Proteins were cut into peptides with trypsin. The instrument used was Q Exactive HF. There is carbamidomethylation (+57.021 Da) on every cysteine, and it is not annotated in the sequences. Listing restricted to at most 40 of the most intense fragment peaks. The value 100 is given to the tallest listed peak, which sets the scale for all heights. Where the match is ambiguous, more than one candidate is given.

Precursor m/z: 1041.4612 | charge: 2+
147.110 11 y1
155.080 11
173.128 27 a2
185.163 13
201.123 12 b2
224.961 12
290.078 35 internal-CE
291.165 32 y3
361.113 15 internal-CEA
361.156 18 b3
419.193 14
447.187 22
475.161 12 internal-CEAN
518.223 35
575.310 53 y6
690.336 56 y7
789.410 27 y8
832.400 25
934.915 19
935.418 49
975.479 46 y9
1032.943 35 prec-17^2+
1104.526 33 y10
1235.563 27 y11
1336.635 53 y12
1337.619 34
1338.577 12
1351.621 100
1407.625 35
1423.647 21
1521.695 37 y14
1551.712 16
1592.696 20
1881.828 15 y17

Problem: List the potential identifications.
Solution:
* TVCEANATMEWVDGNIGSK, fairly high, 90%

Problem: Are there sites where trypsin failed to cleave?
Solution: Zero.